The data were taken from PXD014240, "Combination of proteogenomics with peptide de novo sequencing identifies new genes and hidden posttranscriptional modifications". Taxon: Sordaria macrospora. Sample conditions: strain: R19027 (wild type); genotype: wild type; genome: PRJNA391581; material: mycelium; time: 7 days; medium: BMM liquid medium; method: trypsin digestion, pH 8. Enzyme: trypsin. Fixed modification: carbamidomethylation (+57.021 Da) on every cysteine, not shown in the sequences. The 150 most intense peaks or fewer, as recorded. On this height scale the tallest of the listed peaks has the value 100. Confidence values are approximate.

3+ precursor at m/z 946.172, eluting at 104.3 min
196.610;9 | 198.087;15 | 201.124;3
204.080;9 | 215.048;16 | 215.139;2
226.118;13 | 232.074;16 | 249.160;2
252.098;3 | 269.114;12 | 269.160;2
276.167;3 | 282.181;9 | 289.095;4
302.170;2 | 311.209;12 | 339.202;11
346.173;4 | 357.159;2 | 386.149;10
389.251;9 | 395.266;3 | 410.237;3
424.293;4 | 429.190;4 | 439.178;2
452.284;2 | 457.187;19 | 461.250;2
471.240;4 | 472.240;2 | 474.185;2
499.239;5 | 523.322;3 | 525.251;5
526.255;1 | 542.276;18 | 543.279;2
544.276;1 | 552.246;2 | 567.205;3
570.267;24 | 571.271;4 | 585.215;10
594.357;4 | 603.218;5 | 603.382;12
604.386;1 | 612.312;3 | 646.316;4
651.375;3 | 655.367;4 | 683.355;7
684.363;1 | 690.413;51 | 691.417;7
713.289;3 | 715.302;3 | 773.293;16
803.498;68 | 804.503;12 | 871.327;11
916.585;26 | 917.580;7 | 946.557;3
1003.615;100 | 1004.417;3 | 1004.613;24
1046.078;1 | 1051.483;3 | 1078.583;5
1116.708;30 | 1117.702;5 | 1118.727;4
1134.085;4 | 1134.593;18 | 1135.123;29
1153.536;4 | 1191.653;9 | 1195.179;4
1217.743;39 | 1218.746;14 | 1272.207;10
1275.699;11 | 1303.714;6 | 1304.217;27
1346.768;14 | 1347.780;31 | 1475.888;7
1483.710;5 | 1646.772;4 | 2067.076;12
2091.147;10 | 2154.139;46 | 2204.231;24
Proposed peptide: ACGPAILAQGEFM[+15.9949]KETISILSTIITR
Estimated confidence: 99%
Elemental formula: C124H210N32O39S2
Calculated mass: 2835.4874 Da
Intensity explained: 61%
Bonds covered: 16 of 25
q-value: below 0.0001
Protein: Importin N-terminal domain-containing protein (SMACR_03371, A0A8S8ZXC8)
Protein's organism: Sordaria macrospora
Stretches of unproven order: A1-C2, A8-K14, T22-I23, T25-R26
Peak assignments: y2 276.17, y3 389.25, y5 603.38, y6 690.41, y7 803.50, y8 916.59, y9 1003.62, y10 1116.71, y11 1217.74, y12 1346.77, y19 2154.14, b2 232.07, b3 289.10, b4 386.15, b5 457.19, b6 570.27, b7 683.36, b5-H2O 439.18, b11-NH3 1051.48, a2 204.08, a5 429.19, a6 542.28, internal-IS 201.12, internal-TI 215.14, internal-GPA 226.12, internal-PAI 282.18, internal-TIS 302.17, internal-GPAI 339.20, internal-PAIL 395.27, internal-EFM[+15.9949]K 552.25, internal-PAILAQ 594.36, a6 iso1 543.28, b6 iso1 571.27, y5 iso1 604.39, b7 iso1 684.36, y6 iso1 691.42, y7 iso1 804.50, y9 iso1 1004.61, y10 iso1 1117.70, y11 iso1 1218.75